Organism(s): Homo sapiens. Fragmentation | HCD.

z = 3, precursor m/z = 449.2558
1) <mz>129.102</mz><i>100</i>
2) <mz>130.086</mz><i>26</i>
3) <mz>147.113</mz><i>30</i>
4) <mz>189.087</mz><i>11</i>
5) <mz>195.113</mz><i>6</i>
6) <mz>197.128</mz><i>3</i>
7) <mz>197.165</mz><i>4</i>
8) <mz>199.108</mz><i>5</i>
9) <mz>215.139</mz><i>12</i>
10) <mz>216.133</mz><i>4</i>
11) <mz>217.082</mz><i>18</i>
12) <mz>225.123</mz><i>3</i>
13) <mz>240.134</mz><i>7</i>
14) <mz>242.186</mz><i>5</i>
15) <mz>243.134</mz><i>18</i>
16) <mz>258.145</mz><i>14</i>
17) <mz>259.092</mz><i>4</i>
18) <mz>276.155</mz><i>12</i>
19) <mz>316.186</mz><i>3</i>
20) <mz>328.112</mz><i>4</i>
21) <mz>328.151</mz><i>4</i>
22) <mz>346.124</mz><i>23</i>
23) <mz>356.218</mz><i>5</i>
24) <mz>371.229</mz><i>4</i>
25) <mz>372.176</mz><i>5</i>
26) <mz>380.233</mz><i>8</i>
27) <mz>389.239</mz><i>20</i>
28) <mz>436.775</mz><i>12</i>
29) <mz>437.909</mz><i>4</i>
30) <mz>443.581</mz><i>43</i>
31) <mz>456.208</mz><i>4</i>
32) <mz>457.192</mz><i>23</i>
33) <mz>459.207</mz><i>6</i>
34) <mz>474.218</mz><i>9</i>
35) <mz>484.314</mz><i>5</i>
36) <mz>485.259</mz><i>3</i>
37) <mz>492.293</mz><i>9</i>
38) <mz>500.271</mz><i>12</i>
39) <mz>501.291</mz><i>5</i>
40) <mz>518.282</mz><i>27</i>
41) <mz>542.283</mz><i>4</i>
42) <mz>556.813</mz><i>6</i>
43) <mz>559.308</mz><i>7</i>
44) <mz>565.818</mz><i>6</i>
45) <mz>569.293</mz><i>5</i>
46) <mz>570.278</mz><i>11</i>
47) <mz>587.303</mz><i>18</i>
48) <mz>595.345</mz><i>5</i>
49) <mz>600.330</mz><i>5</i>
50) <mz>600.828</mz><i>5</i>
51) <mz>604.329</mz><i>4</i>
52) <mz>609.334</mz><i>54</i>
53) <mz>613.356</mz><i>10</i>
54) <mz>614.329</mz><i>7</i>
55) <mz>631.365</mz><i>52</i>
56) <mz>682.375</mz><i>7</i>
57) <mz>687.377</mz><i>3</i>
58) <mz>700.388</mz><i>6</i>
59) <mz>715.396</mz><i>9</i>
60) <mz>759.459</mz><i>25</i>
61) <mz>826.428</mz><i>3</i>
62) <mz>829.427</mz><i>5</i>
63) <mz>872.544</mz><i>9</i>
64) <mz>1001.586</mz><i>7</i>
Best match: KSEEIKIELEK
Assignment confidence: 99%
Modified residues: none | Chemical formula: C59H104N14O21 | Cleavages seen: 10 of 10 | Protein's organism: Homo sapiens | Measured neutral mass: 1344.746 Da | Order taken from the database: none
Labelled peaks:
147.113,y1 +K
276.155,y2 +E
389.239,y3 +L
518.282,y4 +E
631.365,y5 +I
316.186,y5²⁺
759.459,y6 +K
380.233,y6²⁺
872.544,y7 +I
436.775,y7²⁺
1001.586,y8 +E
565.818,y9²⁺ +E
609.334,y10²⁺ +S
216.133,b2 +KS
474.218,b4 +EE
587.303,b5 +I
715.396,b6 +K
600.330,b10²⁺
129.102,y1-H2O
130.086,y1-NH3
258.145,y2-H2O
371.229,y3-H2O
500.271,y4-H2O
613.356,y5-H2O
492.293,y8-H2O²⁺
556.813,y9-H2O²⁺
199.108,b2-NH3
328.151,b3-NH3
456.208,b4-H2O
457.192,b4-NH3
569.293,b5-H2O
570.278,b5-NH3
559.308,a5
443.581,parent-NH3³⁺
189.087,SE-CO internal
215.139,EI-CO internal
217.082,SE internal
225.123,EI-H2O internal
242.186,IK internal
243.134,EI internal
259.092,EE internal
328.112,SEE-H2O internal
346.124,SEE internal
356.218,IEL internal
372.176,EEI internal
459.207,SEEI internal
484.314,EIKI internal
485.259,IELE internal
600.828,b10²⁺ M+1